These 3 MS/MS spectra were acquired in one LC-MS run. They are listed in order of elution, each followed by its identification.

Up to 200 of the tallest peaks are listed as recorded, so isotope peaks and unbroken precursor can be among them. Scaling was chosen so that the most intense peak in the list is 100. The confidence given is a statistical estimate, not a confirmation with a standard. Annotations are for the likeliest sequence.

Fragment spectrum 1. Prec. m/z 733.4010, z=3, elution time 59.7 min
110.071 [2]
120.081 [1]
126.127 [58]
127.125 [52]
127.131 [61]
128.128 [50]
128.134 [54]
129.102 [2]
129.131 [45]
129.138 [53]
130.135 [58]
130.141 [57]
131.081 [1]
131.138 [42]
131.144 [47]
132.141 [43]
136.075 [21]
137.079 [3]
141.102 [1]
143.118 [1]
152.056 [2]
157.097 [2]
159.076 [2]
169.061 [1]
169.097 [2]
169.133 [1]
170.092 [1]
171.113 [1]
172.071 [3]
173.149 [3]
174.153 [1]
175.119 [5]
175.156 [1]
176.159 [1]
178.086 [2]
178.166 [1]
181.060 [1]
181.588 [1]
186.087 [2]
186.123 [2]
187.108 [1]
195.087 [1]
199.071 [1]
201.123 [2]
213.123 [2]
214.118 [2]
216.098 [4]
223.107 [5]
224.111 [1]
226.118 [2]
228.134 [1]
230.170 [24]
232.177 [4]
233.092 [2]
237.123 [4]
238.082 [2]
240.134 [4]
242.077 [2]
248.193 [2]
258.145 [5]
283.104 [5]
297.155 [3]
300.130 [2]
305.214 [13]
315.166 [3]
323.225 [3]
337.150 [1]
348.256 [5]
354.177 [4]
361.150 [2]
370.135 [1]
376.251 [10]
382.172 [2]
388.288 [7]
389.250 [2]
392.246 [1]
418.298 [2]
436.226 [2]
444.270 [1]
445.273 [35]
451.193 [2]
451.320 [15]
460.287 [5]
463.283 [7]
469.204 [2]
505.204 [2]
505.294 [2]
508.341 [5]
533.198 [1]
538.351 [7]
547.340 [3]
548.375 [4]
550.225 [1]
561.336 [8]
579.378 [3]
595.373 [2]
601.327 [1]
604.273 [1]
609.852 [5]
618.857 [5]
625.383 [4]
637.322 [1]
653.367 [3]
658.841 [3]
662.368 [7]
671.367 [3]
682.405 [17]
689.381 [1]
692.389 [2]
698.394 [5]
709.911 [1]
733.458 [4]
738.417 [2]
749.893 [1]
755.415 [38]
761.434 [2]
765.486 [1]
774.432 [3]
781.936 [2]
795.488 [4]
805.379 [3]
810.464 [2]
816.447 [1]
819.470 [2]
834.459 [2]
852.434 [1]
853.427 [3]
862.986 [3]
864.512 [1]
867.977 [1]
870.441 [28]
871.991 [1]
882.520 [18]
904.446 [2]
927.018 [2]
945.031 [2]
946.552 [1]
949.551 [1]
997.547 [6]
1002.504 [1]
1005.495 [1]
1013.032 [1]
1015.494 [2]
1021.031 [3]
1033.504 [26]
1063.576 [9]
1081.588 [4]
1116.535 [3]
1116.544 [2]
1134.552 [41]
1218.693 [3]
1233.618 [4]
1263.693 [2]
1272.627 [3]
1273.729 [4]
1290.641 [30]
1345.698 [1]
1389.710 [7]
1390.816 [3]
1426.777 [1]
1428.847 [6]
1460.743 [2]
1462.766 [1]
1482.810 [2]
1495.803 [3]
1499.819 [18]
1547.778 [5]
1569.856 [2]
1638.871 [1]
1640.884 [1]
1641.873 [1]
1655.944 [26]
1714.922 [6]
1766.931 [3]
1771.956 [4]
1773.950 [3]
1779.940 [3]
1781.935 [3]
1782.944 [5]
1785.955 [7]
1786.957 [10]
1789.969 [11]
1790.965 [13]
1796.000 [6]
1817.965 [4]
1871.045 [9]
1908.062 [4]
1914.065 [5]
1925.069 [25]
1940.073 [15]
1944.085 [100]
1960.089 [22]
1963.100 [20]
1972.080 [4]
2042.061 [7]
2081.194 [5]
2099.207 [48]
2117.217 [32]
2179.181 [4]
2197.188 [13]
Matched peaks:
* 451.320 = y1 +K[+304.2071]
* 538.351 = y2 +S
* 625.383 = y3 +S
* 682.405 = y4 +G
* 795.488 = y5 +L
* 882.520 = y6 +S
* 997.547 = y7 +D
* 1655.944 = y10 +PEK[+304.2071]
* 376.251 = b1 +[+304.2071]-A
* 601.327 = b5^2+
* 658.841 = b6^2+ +D
* 864.512 = y6-18
* 819.470 = y10-18^2+
* 862.986 = y11-98^2+
* 445.273 = b2-98
* 671.367 = b4-98
* 1218.693 = b6-98
* 609.852 = b6-98^2+
* 653.367 = b7-98^2+
* 709.911 = b8-98^2+
* 749.893 = b8-18^2+
* 738.417 = b9-98^2+
* 781.936 = b10-98^2+
* 348.256 = a1
* 305.214 = cleaved tag
* 126.127 = reporter ion
* 127.125 = reporter ion
* 127.131 = reporter ion
* 128.128 = reporter ion
* 128.134 = reporter ion
* 129.131 = reporter ion
* 129.138 = reporter ion
* 130.135 = reporter ion
* 130.141 = reporter ion
* 131.138 = reporter ion
* 131.144 = reporter ion
* 132.141 = reporter ion
Suggested sequence: [+304.2071]-AS[+79.9663]PEK[+304.2071]DSLGSSK[+304.2071]
Assignment confidence: firm, 99%
Chemical formula: C73[13C]21H160N17[15N]6O33P | Precursor error: -0.1 ppm | Source protein: Homeobox protein Hox-A10 (Hoxa10, P31310) | Position in protein: 318-329

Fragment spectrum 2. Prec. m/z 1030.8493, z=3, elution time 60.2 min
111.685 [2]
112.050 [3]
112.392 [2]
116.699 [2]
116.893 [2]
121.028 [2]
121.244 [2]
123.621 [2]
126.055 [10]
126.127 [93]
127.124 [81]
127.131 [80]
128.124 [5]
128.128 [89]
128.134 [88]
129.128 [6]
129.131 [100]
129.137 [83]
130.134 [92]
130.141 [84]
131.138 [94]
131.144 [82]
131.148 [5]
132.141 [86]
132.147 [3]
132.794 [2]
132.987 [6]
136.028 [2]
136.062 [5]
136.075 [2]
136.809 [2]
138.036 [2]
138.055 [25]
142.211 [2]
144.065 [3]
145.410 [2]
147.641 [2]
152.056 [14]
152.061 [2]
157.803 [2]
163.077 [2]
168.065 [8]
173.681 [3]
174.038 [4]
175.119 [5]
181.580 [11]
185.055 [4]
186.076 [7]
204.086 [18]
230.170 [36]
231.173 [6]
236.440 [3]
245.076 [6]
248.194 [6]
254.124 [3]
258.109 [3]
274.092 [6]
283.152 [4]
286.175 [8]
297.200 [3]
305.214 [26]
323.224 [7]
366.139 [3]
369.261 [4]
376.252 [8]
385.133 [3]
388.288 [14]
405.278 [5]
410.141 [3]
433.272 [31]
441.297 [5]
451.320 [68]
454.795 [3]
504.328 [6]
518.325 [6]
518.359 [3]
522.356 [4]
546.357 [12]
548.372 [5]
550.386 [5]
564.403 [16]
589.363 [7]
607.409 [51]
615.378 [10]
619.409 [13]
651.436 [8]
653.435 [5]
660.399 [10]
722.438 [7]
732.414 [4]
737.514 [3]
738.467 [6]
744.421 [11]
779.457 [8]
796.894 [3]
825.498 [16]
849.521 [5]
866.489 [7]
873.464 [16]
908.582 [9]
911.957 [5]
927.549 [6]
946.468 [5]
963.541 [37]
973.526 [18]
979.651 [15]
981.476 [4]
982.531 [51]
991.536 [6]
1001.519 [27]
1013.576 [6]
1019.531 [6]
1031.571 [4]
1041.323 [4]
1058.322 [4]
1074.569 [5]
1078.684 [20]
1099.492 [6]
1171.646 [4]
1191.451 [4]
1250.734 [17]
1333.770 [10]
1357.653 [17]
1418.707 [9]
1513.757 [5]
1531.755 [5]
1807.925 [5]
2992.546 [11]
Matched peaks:
* 451.320 = y1 +K[+304.2071]
* 564.403 = y2 +L
* 651.436 = y3 +S
* 738.467 = y4 +S
* 825.498 = y5 +S
* 1013.576 = y7 +ST
* 1171.646 = y9 +SA
* 737.514 = b1 +[+304.2071]-K[+304.2071]
* 369.261 = b1^2+
* 908.582 = b3 +GN
* 454.795 = b3^2+
* 504.328 = b4^2+ +V
* 1078.684 = b5 +A
* 1250.734 = b7 +GD
* 1333.770 = b8-98
* 305.214 = cleaved tag
* 126.127 = reporter ion
* 127.124 = reporter ion
* 127.131 = reporter ion
* 128.124 = reporter ion
* 128.128 = reporter ion
* 128.134 = reporter ion
* 129.128 = reporter ion
* 129.131 = reporter ion
* 129.137 = reporter ion
* 130.134 = reporter ion
* 130.141 = reporter ion
* 131.138 = reporter ion
* 131.144 = reporter ion
* 131.148 = reporter ion
* 132.141 = reporter ion
* 132.147 = reporter ion
Suggested sequence: [+304.2071]-K[+304.2071]GNVAGDT[+79.9663]EDEDSASTSSSLK[+304.2071]
Assignment confidence: good, 95%
Chemical formula: C106[13C]21H212N27[15N]6O52P | Precursor error: +1.2 ppm | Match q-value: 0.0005 | Source protein: Bromodomain adjacent to zinc finger domain protein 2B (Baz2b, A2AUY4) | Position in protein: 1962-1982

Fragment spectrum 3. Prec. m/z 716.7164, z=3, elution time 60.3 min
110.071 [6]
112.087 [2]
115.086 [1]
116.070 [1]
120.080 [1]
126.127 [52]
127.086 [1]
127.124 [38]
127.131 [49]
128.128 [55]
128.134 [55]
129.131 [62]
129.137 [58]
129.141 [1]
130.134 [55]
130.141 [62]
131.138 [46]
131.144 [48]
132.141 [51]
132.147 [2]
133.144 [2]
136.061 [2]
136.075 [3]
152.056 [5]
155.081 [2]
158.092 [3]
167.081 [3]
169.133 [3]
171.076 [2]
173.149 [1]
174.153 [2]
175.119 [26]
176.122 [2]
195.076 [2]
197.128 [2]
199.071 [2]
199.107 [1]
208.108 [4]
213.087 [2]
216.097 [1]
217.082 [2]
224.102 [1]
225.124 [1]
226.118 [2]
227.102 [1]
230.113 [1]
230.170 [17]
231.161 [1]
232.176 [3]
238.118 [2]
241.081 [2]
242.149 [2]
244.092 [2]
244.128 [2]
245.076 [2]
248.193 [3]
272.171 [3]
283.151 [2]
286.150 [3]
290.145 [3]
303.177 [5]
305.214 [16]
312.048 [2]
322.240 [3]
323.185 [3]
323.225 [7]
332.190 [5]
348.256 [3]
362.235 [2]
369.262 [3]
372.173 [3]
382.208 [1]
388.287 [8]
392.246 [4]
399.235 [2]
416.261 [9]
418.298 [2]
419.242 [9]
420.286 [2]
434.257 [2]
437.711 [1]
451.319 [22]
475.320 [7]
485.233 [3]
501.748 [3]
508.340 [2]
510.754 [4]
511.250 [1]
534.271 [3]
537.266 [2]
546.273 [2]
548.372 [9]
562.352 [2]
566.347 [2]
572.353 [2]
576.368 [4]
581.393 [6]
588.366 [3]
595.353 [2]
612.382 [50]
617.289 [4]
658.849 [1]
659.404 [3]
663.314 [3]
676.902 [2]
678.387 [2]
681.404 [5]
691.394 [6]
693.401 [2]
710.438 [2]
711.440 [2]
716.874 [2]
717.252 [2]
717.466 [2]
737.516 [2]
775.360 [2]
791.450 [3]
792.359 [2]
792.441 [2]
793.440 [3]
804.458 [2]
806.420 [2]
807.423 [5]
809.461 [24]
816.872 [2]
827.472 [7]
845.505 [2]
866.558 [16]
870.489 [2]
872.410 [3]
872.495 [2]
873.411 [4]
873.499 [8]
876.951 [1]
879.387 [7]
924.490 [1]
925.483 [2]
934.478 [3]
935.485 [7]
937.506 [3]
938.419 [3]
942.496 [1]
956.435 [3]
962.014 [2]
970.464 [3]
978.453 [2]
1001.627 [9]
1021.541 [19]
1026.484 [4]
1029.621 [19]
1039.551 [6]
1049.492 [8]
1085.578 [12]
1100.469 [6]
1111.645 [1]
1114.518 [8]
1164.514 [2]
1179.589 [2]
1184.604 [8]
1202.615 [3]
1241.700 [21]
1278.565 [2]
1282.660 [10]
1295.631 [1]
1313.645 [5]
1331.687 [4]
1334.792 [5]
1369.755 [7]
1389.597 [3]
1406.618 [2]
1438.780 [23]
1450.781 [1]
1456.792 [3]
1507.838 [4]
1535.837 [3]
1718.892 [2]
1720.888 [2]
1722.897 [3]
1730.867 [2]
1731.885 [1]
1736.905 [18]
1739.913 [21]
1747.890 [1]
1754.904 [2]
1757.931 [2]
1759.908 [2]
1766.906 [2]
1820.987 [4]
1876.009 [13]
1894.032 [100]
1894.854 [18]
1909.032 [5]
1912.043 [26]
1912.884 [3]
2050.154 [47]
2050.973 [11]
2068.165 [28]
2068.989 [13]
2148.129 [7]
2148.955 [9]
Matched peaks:
* 175.119 = y1 +R
* 303.177 = y2 +Q
* 416.261 = y3 +L
* 612.382 = y5 +PV
* 737.516 = b1 +[+304.2071]-K[+304.2071]
* 369.262 = b1^2+
* 866.558 = b2 +E
* 1029.621 = b3 +Y
* 1241.700 = b5 +PD
* 1369.755 = b6 +Q
* 158.092 = y1-17
* 286.150 = y2-17
* 399.235 = y3-17
* 595.353 = y5-17
* 681.404 = y6-98
* 809.461 = y7-98
* 924.490 = y8-98
* 1021.541 = y9-98
* 1184.604 = y10-98
* 1313.645 = y11-98
* 1438.780 = b7-98
* 1535.837 = b8-98
* 1001.627 = a3
* 2148.129 = prec
* 112.087 = imm R-17
* 136.075 = imm Y
* 305.214 = cleaved tag
* 126.127 = reporter ion
* 127.124 = reporter ion
* 127.131 = reporter ion
* 128.128 = reporter ion
* 128.134 = reporter ion
* 129.131 = reporter ion
* 129.137 = reporter ion
* 129.141 = reporter ion
* 130.134 = reporter ion
* 130.141 = reporter ion
* 131.138 = reporter ion
* 131.144 = reporter ion
* 132.141 = reporter ion
* 132.147 = reporter ion
* 133.144 = reporter ion
* 176.122 = y1 isotope
Suggested sequence: [+304.2071]-K[+304.2071]EYPDQS[+79.9663]PVLQR
Assignment confidence: firm, 99%
Chemical formula: C80[13C]14H153N20[15N]4O30P | Precursor error: +0.0 ppm | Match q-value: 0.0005 | Source protein: Receptor-interacting serine/threonine-protein kinase 1 (Ripk1, Q60855) | Position in protein: 307-318

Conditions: The specimen is from Mus musculus. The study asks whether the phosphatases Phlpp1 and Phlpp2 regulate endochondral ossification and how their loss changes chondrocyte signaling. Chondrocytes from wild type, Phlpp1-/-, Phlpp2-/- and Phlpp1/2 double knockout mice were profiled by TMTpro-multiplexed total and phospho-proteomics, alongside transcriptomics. Recorded for this sample: material: chondrocytes; extract: phosphopeptide enriched (Fe-NTA); fraction: 11. Proteolytic enzyme: trypsin. The instrument used was Orbitrap Fusion Lumos.